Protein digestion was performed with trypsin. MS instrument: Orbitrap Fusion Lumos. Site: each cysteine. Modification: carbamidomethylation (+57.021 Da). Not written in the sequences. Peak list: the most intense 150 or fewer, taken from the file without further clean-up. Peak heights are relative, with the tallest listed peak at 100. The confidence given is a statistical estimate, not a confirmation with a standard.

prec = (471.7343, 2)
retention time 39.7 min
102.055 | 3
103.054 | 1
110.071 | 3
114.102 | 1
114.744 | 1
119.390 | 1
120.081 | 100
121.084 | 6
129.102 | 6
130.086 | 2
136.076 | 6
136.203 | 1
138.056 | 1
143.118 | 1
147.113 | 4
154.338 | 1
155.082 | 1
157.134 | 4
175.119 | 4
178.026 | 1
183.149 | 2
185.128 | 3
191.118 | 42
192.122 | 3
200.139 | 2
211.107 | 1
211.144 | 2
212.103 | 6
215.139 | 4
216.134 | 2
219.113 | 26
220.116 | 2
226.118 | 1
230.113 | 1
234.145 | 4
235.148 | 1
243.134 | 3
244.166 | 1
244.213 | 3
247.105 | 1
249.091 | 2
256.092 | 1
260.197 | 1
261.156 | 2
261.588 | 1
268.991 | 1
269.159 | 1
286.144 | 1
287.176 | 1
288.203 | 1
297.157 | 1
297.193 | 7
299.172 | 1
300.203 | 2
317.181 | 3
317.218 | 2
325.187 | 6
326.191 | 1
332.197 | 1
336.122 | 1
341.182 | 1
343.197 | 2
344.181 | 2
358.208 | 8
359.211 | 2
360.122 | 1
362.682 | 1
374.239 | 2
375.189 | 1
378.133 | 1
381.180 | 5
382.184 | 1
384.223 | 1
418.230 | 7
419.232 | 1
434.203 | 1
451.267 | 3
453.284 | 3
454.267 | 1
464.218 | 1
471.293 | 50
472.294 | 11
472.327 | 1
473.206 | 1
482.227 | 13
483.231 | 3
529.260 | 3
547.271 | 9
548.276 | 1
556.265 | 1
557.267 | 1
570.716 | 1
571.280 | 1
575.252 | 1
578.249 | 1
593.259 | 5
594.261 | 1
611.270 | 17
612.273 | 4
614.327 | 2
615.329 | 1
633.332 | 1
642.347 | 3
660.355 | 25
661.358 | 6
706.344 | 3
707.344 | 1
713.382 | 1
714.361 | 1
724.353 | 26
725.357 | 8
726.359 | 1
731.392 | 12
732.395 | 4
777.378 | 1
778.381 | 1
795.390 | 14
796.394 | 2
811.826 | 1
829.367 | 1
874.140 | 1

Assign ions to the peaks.
y1	147.113
y2	234.145
y3	381.180
y4	482.227
y5	611.270
y6	724.353
y6²⁺	362.682
y7	795.390
b2	219.113
b3	332.197
y1-H2O	129.102
y1-NH3	130.086
y2-H2O	216.134
y3-CH4SO	317.181
y4-CH4SO	418.230
y4-H2O	464.218
y5-CH4SO	547.271
y5-H2O	593.259
y6-CH4SO	660.355
y6-H2O	706.344
y7-CH4SO	731.392
y7-H2O	777.378
a2	191.118
int. AL-CO	157.134
int. AL	185.128
int. LE-CO	215.139
int. LE	243.134
int. TM[Oxidation]	249.091
int. TM[Oxidation]S	336.122
int. LET	344.181
int. ETM[Oxidation]-H2O	360.122
int. ETM[Oxidation]	378.133
imm. E	102.055
imm. F	120.081
imm. F isotope	121.084
a2 isotope	192.122
b2 isotope	220.116
y2 isotope	235.148
y3 isotope	382.184
y4-CH4SO isotope	419.232
y4 isotope	483.231
y5-CH4SO isotope	548.276
y5-H2O isotope	594.261
y5 isotope	612.273
y6-CH4SO isotope	661.358
y6-H2O isotope	707.344
y6 isotope	725.357
y6 2nd isotope	726.359
y7-CH4SO isotope	732.395
y7-H2O isotope	778.381
y7 isotope	796.394

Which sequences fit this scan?
FALETM[Oxidation]SK
Assignment confidence: 0.99
Other contenders: n/a

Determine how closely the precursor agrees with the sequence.
theoretical_mz=471.7337; error=+1.3 ppm.

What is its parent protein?
Aminopeptidase (EHI_008380, C4M0L4), residues 224 to 231.

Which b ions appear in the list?
b2 and b3.